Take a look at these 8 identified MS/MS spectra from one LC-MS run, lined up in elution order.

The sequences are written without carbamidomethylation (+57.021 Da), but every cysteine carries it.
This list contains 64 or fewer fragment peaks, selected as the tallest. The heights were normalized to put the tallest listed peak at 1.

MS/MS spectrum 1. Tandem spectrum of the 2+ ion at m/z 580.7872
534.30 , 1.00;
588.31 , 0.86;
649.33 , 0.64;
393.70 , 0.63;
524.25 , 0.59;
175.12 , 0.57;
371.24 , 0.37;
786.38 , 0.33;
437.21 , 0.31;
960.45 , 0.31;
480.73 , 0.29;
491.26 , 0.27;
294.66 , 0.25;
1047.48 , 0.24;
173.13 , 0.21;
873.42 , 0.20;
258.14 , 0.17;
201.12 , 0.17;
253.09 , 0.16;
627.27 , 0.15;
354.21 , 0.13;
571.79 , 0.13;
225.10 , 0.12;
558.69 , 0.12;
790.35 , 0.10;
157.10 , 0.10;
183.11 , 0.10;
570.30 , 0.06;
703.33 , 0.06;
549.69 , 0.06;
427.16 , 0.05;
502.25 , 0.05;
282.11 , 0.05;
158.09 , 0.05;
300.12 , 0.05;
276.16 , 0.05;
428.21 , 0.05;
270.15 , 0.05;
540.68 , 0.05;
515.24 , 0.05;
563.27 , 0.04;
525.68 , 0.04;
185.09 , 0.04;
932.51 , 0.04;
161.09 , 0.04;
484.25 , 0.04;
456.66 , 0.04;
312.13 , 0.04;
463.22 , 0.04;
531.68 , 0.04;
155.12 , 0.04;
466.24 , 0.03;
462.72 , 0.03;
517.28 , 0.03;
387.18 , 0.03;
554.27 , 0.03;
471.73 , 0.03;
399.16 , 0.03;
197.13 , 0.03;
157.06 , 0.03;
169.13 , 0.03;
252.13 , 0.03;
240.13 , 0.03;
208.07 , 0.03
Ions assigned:
175.12 → y1 +R
371.24 → y3 +PV
534.30 → y4 +Y
649.33 → y5 +D
786.38 → y6 +H
393.70 → y6^2
873.42 → y7 +S
437.21 → y7^2
960.45 → y8 +S
480.73 → y8^2
1047.48 → y9 +S
524.25 → y9^2
201.12 → b2 +LS
627.27 → b6
158.09 → y1-NH3
354.21 → y3-NH3
517.28 → y4-NH3
428.21 → y7-H2O^2
471.73 → y8-H2O^2
515.24 → y9-H2O^2
183.11 → b2-H2O
270.15 → b3-H2O
173.13 → a2
571.79 → p-H2O^2
169.13 → internal PV-CO
197.13 → internal PV
225.10 → internal SH
253.09 → internal HD
312.13 → internal SSH
399.16 → internal SSSH
427.16 → internal SSHD
Peptide: LSSSHDYPVR (prob. 99%)
Cleavages seen: 8 of 9

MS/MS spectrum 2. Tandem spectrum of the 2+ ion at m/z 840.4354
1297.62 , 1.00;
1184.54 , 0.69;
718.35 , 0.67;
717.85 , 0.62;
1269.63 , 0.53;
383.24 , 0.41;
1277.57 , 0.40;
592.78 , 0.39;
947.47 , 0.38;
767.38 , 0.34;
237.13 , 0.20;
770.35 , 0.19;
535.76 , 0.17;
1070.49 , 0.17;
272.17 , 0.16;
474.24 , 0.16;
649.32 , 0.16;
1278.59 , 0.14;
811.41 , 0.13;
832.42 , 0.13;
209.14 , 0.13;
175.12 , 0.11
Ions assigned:
383.24 → y3 +HVK
770.35 → b6
1070.49 → b10
535.76 → b10^2
1184.54 → b11 +N
592.78 → b11^2
1297.62 → b12 +I
649.32 → b12^2
717.85 → b13^2 +H
767.38 → b14^2 +V
237.13 → b2-NH3
1269.63 → a12
718.35 → b13^2+i
Peptide: RPICQDTGAANIHVK (prob. 90%)
Cleavages seen: 6 of 14

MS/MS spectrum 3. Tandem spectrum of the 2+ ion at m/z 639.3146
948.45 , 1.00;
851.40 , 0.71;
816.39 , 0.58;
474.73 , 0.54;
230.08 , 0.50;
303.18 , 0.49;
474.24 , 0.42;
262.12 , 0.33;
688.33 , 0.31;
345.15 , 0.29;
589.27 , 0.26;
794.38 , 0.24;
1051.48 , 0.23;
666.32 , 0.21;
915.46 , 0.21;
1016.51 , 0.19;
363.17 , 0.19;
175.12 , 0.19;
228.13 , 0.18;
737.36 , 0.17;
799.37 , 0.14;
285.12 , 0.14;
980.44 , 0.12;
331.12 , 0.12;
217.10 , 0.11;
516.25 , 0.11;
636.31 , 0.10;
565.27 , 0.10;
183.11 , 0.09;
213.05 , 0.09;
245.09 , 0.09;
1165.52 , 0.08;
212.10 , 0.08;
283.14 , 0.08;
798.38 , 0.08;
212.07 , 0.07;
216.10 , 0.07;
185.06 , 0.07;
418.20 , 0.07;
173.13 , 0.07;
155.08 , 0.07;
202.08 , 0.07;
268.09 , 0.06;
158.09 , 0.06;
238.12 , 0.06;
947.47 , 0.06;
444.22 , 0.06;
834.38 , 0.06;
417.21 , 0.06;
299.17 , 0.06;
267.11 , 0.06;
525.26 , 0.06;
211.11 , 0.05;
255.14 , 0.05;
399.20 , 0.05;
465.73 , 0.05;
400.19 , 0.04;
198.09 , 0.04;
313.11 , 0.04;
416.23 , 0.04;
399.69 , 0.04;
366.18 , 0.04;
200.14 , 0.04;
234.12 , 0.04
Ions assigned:
175.12 → y1 +R
303.18 → y2 +Q
417.21 → y3 +N
474.24 → y4 +G
589.27 → y5 +D
688.33 → y6 +V
816.39 → y7 +Q
915.46 → y8 +V
1016.51 → y9 +T
262.12 → b2 +FN
363.17 → b3 +T
158.09 → y1-NH3
400.19 → y3-NH3
798.38 → y7-H2O
799.37 → y7-NH3
399.69 → y7-H2O^2
245.09 → b2-NH3
345.15 → b3-H2O
444.22 → b4-H2O
234.12 → a2
Peptide: FNTVQVDGNQR (prob. 99%)
Cleavages seen: 9 of 10

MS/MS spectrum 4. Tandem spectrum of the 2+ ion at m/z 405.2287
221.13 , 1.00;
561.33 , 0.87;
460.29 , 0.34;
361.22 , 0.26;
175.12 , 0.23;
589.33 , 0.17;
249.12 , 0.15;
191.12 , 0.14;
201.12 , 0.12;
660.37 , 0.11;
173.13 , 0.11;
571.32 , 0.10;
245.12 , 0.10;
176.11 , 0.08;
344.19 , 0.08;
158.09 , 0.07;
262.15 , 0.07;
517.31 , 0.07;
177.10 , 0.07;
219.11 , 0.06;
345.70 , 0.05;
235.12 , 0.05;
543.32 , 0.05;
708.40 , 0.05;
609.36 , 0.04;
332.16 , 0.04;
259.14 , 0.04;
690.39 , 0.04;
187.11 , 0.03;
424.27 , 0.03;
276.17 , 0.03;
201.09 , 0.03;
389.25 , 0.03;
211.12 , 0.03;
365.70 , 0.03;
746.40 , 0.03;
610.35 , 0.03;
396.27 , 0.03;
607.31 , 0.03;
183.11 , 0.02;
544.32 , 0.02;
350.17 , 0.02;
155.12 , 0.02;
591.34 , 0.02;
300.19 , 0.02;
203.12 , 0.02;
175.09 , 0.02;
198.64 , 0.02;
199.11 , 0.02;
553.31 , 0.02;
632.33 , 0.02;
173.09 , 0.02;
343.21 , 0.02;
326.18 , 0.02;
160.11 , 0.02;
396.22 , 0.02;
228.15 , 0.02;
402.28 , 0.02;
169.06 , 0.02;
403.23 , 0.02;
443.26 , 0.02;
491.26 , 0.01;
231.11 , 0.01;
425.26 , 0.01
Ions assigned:
175.12 → y1 +R
262.15 → y2 +S
361.22 → y3 +V
460.29 → y4 +V
561.33 → y5 +T
708.40 → y6 +F
249.12 → b2 +TF
350.17 → b3 +T
158.09 → y1-NH3
245.12 → y2-NH3
343.21 → y3-H2O
344.19 → y3-NH3
443.26 → y4-NH3
543.32 → y5-H2O
690.39 → y6-H2O
345.70 → y6-H2O^2
231.11 → b2-H2O
332.16 → b3-H2O
221.13 → a2
396.22 → p-H2O^2
173.13 → internal TV-CO
183.11 → internal TV-H2O
187.11 → internal VS
201.12 → internal TV
300.19 → internal TVV
Peptide: TFTVVSR (prob. 99%)
Cleavages seen: 6 of 6

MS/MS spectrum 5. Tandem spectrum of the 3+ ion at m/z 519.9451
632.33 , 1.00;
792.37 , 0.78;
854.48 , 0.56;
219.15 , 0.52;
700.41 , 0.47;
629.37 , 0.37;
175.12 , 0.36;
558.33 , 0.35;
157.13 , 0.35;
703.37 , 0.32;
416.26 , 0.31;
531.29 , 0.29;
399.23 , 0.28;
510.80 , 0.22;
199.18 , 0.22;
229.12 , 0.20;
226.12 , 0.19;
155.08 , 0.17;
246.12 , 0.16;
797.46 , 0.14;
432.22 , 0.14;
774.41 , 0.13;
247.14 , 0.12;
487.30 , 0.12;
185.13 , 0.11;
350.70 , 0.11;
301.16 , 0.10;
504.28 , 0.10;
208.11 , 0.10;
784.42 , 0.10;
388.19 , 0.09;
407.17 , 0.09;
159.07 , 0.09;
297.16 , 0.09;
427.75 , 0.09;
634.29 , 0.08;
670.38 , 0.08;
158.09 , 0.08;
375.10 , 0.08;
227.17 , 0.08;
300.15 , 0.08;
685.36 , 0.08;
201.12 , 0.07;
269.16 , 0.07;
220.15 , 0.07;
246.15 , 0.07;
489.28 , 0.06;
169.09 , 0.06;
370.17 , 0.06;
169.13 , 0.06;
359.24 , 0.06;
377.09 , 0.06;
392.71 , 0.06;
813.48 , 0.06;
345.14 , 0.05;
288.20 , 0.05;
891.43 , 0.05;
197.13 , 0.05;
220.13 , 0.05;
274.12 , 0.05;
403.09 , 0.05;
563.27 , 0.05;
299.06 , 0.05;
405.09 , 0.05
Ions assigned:
175.12 → y1 +R
288.20 → y2 +I
416.26 → y3 +Q
531.29 → y4 +D
632.33 → y5 +T
703.37 → y6 +A
774.41 → y7 +A
227.17 → b2 +LL
670.38 → b6
784.42 → b7 +N
392.71 → b7^2
158.09 → y1-NH3
399.23 → y3-NH3
685.36 → y6-H2O
169.13 → b3-H2O^2
199.18 → a2
345.14 → internal TDQ
Peptide: LLKDEANAATDQIR (prob. 99%)
Cleavages seen: 9 of 13
Probably co-isolated: FVCLSGAER/2 at m/z 519.75, with b2 247.14, b3 407.17, y4 432.22, y7 792.37, y8 891.43

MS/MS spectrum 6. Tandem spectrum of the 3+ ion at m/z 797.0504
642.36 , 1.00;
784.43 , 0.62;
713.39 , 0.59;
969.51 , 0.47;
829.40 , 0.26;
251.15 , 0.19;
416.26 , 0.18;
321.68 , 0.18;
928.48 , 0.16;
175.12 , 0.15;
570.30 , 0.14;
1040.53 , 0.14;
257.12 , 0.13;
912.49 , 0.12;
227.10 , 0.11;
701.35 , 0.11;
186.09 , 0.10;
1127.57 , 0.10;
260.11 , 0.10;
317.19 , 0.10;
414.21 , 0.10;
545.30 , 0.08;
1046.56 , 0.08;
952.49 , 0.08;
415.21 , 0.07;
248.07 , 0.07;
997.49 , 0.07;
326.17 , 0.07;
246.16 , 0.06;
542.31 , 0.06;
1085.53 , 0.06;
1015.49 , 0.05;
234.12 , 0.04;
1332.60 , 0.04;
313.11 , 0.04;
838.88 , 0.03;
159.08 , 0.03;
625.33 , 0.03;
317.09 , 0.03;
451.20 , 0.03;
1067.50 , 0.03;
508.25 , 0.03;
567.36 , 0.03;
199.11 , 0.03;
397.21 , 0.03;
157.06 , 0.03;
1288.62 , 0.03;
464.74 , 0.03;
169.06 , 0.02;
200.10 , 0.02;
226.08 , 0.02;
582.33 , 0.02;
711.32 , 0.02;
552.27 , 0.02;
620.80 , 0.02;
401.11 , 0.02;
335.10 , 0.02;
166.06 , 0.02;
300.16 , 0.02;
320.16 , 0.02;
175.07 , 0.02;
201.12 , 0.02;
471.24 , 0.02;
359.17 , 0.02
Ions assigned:
175.12 → y1 +R
246.16 → y2 +A
317.19 → y3 +A
416.26 → y4 +V
545.30 → y5 +E
642.36 → y6 +P
321.68 → y6^2
713.39 → y7 +A
784.43 → y8 +A
912.49 → y9 +Q
969.51 → y10 +G
1040.53 → y11 +A
1127.57 → y12 +S
251.15 → b2 +LH
414.21 → b3 +Y
471.24 → b4 +G
570.30 → b5 +V
701.35 → b6 +M
829.40 → b7 +Q
415.21 → b7^2
928.48 → b8 +V
464.74 → b8^2
1015.49 → b9 +S
508.25 → b9^2
838.88 → b16^2
300.16 → y3-NH3
625.33 → y6-NH3
952.49 → y10-NH3
997.49 → b9-H2O
542.31 → a5
157.06 → internal SS-H2O
159.08 → internal SA
175.07 → internal SS
186.09 → internal GQ
199.11 → internal PE-CO
200.10 → internal QA
227.10 → internal PE
248.07 → internal SC
257.12 → internal AGQ
260.11 → internal MQ
317.09 → internal SSC-H2O
320.16 → internal YGV
326.17 → internal PEV
335.10 → internal SSC
359.17 → internal VMQ
451.20 → internal YGVM
Peptide: LHYGVMQVSSCSAGQAAPEVAAR (prob. 99%)
Cleavages seen: 20 of 22

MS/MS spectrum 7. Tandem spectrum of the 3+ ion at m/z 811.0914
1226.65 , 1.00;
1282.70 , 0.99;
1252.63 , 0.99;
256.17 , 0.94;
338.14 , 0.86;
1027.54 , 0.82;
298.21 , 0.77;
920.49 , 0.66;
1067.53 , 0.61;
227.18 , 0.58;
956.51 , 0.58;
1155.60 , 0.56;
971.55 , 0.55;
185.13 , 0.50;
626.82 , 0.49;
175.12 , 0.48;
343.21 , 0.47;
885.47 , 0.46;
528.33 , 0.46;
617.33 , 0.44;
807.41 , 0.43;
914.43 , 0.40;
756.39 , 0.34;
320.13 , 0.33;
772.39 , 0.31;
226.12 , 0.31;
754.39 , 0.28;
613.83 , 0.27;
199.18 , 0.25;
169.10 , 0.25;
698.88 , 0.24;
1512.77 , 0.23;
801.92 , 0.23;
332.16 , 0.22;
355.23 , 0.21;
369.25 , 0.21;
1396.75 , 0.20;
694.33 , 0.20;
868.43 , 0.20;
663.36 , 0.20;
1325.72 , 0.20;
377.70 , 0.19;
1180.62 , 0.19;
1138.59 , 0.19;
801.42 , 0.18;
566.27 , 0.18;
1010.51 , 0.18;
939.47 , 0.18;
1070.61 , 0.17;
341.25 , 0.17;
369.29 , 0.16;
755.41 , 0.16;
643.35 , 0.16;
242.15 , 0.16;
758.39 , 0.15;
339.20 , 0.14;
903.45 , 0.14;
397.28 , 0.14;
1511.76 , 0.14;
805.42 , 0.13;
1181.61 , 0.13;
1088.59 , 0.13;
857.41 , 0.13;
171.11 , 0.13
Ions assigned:
175.12 → y1 +R
617.33 → y6
754.39 → y7 +H
377.70 → y7^2
868.43 → y8 +N
939.47 → y9 +A
1010.51 → y10 +A
1067.53 → y11 +G
1180.62 → y12 +L
1511.76 → y15 +PAY
756.39 → y15^2
566.27 → b5
694.33 → b6 +Q
807.41 → b7 +L
920.49 → b8 +I
1088.59 → b10 +PA
169.10 → b2-H2O
805.42 → p-NH3^3
242.15 → internal LGA
332.16 → internal PAY
355.23 → internal QLI
1512.77 → y15+i
Peptide: VSQNHQLIPAYLGAANHGNGLTR (prob. 99%)
Cleavages seen: 13 of 22

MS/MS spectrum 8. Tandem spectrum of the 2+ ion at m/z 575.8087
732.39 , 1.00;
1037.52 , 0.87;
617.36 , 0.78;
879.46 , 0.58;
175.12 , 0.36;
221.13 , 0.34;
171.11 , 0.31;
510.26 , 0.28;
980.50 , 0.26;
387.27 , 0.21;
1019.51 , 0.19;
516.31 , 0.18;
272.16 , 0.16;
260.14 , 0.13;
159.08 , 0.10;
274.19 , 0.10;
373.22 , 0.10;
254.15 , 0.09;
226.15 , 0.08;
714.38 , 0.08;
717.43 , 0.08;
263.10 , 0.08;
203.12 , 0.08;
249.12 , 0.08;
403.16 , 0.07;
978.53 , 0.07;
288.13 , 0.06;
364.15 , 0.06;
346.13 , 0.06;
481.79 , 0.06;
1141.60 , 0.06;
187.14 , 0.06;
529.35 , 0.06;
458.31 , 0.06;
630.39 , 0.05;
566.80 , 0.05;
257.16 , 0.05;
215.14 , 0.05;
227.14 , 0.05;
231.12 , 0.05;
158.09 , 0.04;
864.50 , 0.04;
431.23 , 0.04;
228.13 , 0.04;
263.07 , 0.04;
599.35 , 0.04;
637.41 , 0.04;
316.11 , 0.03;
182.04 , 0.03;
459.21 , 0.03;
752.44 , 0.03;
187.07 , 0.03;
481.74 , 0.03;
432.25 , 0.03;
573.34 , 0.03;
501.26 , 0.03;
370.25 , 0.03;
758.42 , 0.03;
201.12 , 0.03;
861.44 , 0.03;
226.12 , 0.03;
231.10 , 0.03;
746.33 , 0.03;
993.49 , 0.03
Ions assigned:
175.12 → y1 +R
274.19 → y2 +V
387.27 → y3 +L
516.31 → y4 +E
617.36 → y5 +T
732.39 → y6 +D
879.46 → y7 +F
980.50 → y8 +T
1037.52 → y9 +G
171.11 → b2 +IG
272.16 → b3 +T
158.09 → y1-NH3
257.16 → y2-NH3
370.25 → y3-NH3
599.35 → y5-H2O
714.38 → y6-H2O
861.44 → y7-H2O
431.23 → y7-H2O^2
1019.51 → y9-H2O
510.26 → y9-H2O^2
254.15 → b3-H2O
746.33 → b7-H2O
566.80 → p-H2O^2
159.08 → internal GT
221.13 → internal TF-CO
231.10 → internal TE
249.12 → internal TF
263.10 → internal FD
364.15 → internal TFD
Peptide: IGTFDTELVR (prob. 99%)
Cleavages seen: 9 of 9
Probably co-isolated: ITEDKYNFSTAGIIR/3 at m/z 576.64, with b2 215.14, y4 458.31, b4 459.21, y5 529.35, y6 630.39, y7 717.43, y9 978.53, y10 1141.60

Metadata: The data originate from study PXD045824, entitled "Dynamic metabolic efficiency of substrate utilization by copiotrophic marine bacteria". Species in the dataset: Alteromonas macleodii and Ruegeria pomeroyi DSS-3. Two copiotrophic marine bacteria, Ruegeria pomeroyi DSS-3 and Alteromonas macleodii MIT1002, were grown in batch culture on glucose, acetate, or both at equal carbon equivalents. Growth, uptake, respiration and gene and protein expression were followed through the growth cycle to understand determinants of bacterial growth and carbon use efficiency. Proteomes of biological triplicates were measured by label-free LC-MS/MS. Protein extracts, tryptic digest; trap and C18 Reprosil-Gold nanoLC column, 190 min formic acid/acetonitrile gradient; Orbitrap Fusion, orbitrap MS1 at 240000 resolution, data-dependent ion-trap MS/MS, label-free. enzyme=trypsin. Spectra were acquired on Orbitrap Fusion.